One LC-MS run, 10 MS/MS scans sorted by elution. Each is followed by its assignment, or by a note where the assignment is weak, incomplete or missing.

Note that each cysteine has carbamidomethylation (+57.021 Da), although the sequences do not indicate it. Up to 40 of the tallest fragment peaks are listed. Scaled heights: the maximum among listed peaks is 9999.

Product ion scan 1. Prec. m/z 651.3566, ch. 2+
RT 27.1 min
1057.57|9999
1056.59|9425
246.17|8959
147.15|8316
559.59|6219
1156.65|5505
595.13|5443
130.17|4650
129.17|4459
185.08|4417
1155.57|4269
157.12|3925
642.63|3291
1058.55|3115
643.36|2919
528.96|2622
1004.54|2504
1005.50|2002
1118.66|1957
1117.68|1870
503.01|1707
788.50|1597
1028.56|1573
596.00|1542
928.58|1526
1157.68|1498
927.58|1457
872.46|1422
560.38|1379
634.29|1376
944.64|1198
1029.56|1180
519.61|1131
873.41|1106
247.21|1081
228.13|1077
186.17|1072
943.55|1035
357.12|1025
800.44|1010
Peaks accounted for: y1+ +K 147.15, y2+ +V 246.17, y6+ 788.50, y8+ +TD 1004.54, y8++ 503.01, y9+ +L 1117.68, y9++ 559.59, y10++ +A 595.13, b2+ +LA 185.08, b8+ 927.58, b9+ +E 1056.59, b9++ 528.96, b10+ +V 1155.57, y1-H2O+ 129.17, y1-NH3+ 130.17, y2-H2O+ 228.13, a2+ 157.12, a9+ 1028.56, parent-H2O++ 642.63, y8+ 13C 1005.50
Putative IDs:
  LALTDREQEVK, 0.99

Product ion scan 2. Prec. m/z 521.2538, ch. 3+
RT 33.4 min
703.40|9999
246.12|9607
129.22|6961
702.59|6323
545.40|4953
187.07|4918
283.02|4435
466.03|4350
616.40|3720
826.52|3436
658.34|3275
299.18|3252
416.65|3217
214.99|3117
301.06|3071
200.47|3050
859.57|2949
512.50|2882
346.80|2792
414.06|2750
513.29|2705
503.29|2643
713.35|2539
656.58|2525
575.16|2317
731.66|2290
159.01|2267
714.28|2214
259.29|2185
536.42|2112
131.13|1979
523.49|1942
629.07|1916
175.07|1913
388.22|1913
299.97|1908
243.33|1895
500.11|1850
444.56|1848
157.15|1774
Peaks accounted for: y1+ +R 175.07, y5+ 545.40, y6+ +A 616.40, y7+ +S 703.40, y8++ +K 416.65, y9++ +V 466.03, y10++ +D 523.49, y13++ +DNE 702.59, b2+ +GT 159.01, b4+ +DN 388.22, b5++ +E 259.29, b8+ +DVK 859.57, y1-H2O+ 157.15, b7-H2O+ 713.35, a2+ 131.13, y2+ or a3+ 246.12, b5-NH3+ or b10-H2O++ 500.11
Putative IDs:
  GTDNEDVKSALADAR, 0.99

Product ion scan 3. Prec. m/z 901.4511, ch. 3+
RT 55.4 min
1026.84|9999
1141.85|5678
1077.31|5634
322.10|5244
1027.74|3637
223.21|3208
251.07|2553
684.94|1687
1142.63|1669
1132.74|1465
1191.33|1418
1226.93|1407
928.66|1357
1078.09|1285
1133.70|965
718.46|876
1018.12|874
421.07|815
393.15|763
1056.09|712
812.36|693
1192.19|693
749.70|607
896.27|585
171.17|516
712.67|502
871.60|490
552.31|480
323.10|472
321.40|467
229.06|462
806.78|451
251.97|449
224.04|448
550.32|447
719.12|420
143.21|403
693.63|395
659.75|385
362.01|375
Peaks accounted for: y11++ 693.63, y13++ +QV 806.78, y14++ +E 871.60, y15++ +N 928.66, y17++ +PV 1026.84, y18++ +T 1077.31, y18+++ 718.46, y19++ +E 1141.85, y21++ +AV 1226.93, b2+ +SY 251.07, b3+ +A 322.10, b4+ +V 421.07, b5+ +E 550.32, y19-H2O++ 1132.74, a2+ 223.21, a4+ 393.15, y17+++ or y11-NH3++ 684.94, y20++ or b21-H2O++ 1191.33
Putative IDs:
  SYAVETPVNEQVNLREENVQVER, 0.90

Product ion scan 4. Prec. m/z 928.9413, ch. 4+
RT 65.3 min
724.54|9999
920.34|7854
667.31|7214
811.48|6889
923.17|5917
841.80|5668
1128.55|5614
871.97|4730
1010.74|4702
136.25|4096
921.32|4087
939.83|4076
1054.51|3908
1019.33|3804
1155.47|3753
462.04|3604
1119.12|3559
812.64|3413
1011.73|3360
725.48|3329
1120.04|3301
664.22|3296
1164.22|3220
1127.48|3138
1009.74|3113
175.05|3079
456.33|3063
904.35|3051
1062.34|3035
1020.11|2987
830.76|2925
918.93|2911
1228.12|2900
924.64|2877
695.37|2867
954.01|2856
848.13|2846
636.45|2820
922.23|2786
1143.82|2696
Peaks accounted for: y1+ +R 175.05, y4+ +PAL 456.33, y6+ +PN 667.31, y7+ +G 724.54, y8+ +S 811.48, y9+ +Q 939.83, y17++ 904.35, b16++ 954.01, b16+++ 636.45, b19++ +ISM[+15.9949] 1127.48, y10+ or b17++ 1010.74, parent-H2O++++ 924.64, imm. Y 136.25, y7+ 13C 725.48, y8+ 13C 812.64
Putative IDs:
  FDRVYGQQQVMAHQMSISM[+15.9949]AQSYAQSGPNPALR, 0.45
  FDRVYGQQQVM[+15.9949]AHQMSISMAQSYAQSGPNPALR, 0.25
  FDRVYGQQQVMAHQM[+15.9949]SISMAQSYAQSGPNPALR, 0.20

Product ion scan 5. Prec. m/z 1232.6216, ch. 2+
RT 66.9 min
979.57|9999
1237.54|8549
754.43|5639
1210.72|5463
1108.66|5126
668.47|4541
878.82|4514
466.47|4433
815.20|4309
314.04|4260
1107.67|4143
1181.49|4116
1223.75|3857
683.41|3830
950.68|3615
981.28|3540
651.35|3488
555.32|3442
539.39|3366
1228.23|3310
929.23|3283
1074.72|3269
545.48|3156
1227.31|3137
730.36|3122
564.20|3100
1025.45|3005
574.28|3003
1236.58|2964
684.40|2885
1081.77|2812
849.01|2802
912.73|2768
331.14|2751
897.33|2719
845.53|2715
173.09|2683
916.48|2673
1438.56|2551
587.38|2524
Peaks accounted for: y5+ 539.39, y7+ +GS 683.41, y8+ +A 754.43, y10+ +PQ 979.57, y12+ +GA 1107.67, y13+ +E 1236.58, y20-H2O++ 916.48, b13-H2O+ 1210.72, a2+ 173.09, a6+ 587.38, b7-H2O+ or y14++ 668.47, parent-H2O++ 1223.75
Putative IDs:
  ISELTAAGATLTVEGAPQAGSGSYGR, 0.90

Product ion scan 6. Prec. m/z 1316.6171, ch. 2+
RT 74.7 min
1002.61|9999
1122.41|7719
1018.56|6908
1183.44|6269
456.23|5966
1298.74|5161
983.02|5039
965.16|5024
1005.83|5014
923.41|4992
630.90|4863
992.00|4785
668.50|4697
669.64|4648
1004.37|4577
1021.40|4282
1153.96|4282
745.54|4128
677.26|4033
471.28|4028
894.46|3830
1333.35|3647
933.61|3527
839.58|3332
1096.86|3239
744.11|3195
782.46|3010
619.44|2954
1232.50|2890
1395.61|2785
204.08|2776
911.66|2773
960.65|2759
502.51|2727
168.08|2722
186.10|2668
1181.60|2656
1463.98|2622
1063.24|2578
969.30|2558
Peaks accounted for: y4+ 456.23, y6+ +PD 668.50, y7+ +N 782.46, y10+ +DAQ 1096.86, y19++ 911.66, a16+ 1395.61
Putative IDs:
  CGGGYCGVIAATAGAGLDAQNPDPALR, 0.90

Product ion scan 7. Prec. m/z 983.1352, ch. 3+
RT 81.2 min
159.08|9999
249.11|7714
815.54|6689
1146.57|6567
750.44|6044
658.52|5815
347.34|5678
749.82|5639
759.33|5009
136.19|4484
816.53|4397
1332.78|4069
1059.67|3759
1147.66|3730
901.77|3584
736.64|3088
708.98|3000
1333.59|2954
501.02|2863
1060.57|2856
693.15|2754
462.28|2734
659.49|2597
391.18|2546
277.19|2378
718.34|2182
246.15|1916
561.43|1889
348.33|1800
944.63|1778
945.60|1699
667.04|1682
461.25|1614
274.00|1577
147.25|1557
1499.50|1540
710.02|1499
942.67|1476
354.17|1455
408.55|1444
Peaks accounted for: y1+ +K 147.25, y2+ +V 246.15, y3+ +T 347.34, y6+ +EEL 718.34, y7+ +P 815.54, y7++ 408.55, y8+ +E 944.63, y9+ +D 1059.67, y10+ +S 1146.57, y11+ +W 1332.78, y11++ 667.04, b2+ +IY 277.19, b3+ +N 391.18, b4+ +A 462.28, b13++ 759.33, b15++ +VW 901.77, b13-H2O++ 749.82, a2+ 249.11, imm. Y 136.19, imm. W 159.08, y9+ 13C 1060.57, y10+ 13C 1147.66, y11+ 13C 1333.59
Putative IDs:
  IYNAEDGKFYDVTVWSDEPEELTVK, 0.99

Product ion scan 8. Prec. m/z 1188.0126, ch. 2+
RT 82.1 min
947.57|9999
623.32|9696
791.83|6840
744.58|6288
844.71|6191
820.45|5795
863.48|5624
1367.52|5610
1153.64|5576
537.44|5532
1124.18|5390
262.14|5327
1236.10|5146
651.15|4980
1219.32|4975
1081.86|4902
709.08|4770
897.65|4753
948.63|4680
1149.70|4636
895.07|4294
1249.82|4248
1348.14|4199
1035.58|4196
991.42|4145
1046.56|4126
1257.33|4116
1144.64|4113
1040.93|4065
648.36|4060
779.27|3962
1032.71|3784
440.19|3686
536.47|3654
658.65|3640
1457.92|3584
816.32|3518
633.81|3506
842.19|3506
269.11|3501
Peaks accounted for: y4+ 536.47, y5+ +S 623.32, y8+ +PNL 947.57, y12+ 1367.52, b2+ +M[+15.9949]N 262.14, b5+ +EM[+15.9949]I 651.15, b7+ +ED 895.07, b8-NH3+ 991.42, y8+ 13C 948.63
Putative IDs:
  M[+15.9949]NEM[+15.9949]IEDIFSGEPNLSMTER, 0.90

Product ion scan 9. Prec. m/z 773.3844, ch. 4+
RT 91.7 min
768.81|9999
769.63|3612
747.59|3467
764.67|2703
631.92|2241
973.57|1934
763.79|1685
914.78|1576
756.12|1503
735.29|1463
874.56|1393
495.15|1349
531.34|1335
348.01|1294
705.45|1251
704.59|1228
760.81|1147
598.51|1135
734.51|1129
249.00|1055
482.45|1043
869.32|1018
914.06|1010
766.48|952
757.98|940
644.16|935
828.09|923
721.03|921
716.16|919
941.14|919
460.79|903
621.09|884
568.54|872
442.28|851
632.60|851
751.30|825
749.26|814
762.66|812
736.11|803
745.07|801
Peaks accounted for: y4+ 531.34, y7+ +DDL 874.56, y8+ +V 973.57, y11++ +PAV 621.09, y13++ +AE 721.03, y15++ +TL 828.09, b4+ 442.28, b9++ 482.45
Putative IDs:
  KIAEDDFGSLGDTSTLAEPAVVDDLIENR, 0.90

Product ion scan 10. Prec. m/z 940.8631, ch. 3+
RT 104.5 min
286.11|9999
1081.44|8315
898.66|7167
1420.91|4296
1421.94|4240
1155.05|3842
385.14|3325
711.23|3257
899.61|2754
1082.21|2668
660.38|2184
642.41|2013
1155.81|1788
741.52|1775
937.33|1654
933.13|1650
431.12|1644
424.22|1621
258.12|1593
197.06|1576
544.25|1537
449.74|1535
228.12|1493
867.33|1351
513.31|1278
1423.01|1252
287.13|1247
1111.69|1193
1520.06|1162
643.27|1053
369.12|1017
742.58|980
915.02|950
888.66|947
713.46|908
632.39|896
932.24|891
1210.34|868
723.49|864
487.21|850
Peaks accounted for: y4+ 431.12, y9+ 898.66, y9++ 449.74, y11+ +NV 1111.69, y14+ +PVI 1420.91, y14++ 711.23, y15+ +V 1520.06, y18++ +GGV 867.33, y22++ 1081.44, y23++ +F 1155.05, b3+ +DGL 286.11, b4+ +V 385.14, b5+ +Q 513.31, b6+ +F 660.38, y2-H2O+ 228.12, b6-H2O+ 642.41, a3+ 258.12, a6+ 632.39, b6-H2O+ 13C 643.27, y9+ 13C 899.61, y14+ 13C 1421.94
Putative IDs:
  DGLVQFPTVMGGVVPVINVPGIEAGKVK, 0.90

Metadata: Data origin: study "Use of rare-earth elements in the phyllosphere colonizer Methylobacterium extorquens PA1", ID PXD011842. Species sampled: Methylorubrum extorquens PA1. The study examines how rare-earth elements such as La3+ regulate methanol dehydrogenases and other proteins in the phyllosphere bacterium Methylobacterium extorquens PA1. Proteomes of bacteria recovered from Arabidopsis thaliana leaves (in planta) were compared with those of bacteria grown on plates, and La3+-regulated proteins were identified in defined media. The sample: strain: PA1; material: bacterial cells; setting: in planta (Arabidopsis thaliana phyllosphere). Protein cleavage by trypsin. MS/MS on Orbitrap Fusion, fragmentation by HCD. Expect fragment mass errors of up to 0.5 m/z.